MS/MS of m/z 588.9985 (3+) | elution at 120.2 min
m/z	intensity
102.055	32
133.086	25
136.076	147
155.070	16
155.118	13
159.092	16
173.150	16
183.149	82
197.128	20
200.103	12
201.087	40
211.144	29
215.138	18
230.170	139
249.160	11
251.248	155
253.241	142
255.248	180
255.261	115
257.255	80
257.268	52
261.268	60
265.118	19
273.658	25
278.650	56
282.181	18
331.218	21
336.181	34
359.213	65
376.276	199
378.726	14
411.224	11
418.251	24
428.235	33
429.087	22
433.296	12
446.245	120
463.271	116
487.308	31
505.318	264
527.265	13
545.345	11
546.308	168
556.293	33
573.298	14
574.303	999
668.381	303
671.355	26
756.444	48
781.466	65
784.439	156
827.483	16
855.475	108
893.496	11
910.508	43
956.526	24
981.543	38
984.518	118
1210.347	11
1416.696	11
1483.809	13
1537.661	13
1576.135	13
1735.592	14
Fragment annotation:
102.06	E immonium
136.08	Y immonium
183.15	int. PL-CO
201.09	int. AE
211.14	int. PL
230.17	tag ion
282.18	int. PLA
331.22	a1
359.21	b1
376.28	y1
411.22	int. PLAE
418.25	a2
428.24	b2-H2O
446.25	b2
487.31	y2-H2O
505.32	y2
546.31	a3
556.29	b3-H2O
574.30	b3
668.38	y3
671.36	b4
756.44	a5
781.47	y4
784.44	b5
827.48	a6
855.48	b6
910.51	y5
956.53	a7
981.54	y6
984.52	b7
Proposed peptide: (tmt)-ESQPLAELYEK(tmt) (prob. 99%)
PTMs: a TMT 6/10/11-plex tag on the N-terminus and a TMT 6/10/11-plex tag on K11; Error: +1.4 ppm; Explained intensity: 72%; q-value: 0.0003; Residues the ladder does not order: none

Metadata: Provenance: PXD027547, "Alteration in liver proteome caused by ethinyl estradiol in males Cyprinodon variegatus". The sample analysed here came from Cyprinodon variegatus. Sample conditions: run type: fraction series; material: liver; sex: male; TMT mix: 5 ethinyl estradiol 100 ng/L pools and 5 solvent control (DMSO) pools; time: 7 days exposure. Digestion: trypsin. Acquisition was done on LTQ Orbitrap Elite.